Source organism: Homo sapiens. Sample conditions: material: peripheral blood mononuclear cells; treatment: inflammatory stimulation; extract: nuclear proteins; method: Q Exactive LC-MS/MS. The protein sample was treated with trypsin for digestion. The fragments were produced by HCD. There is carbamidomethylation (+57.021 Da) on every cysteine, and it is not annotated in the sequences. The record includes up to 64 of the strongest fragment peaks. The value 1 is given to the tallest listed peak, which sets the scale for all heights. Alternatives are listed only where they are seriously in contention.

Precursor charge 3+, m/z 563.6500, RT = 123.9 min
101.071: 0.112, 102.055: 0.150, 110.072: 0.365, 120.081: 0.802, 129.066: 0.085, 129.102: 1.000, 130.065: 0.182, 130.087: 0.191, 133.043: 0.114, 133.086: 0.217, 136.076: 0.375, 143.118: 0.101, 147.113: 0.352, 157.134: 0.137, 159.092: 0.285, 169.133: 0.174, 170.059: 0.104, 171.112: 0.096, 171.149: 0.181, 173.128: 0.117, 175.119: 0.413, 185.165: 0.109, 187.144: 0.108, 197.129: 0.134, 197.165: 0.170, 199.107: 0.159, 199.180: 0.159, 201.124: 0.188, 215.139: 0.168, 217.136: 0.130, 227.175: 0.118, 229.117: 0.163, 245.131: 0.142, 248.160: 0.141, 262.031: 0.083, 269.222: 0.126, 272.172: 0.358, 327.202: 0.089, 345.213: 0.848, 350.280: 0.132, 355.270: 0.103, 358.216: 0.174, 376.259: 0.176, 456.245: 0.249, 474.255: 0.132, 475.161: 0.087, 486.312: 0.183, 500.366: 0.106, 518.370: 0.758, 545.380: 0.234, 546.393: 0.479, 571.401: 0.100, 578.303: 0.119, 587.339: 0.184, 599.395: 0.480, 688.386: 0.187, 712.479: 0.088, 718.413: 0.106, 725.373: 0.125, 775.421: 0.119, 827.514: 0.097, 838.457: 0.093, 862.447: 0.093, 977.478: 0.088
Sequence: KLLMLIDSSTLEPTK
How sure: good, 90%
Other contenders: none found
Formula: C75H133N17O24S; Monoisotopic mass: 1687.9430 Da; Intensity explained: 39%; Bond coverage: 12 of 14; Organism: Homo sapiens; Precursor neutral mass: 1687.928 Da
What each peak is: 147.113 = y1, 248.160 = y2, 345.213 = y3, 474.255 = y4, 587.339 = y5, 688.386 = y6, 775.421 = y7, 862.447 = y8, 977.478 = y9, 355.270 = b3, 486.312 = b4, 599.395 = b5, 712.479 = b6, 827.514 = b7, 129.102 = y1-18, 130.087 = y1-17, 327.202 = y3-18, 456.245 = y4-18, 229.117 = y4-17^2, 169.133 = b3-18^2, 571.401 = a5, 358.216 = internal LLM, 102.055 = imm. E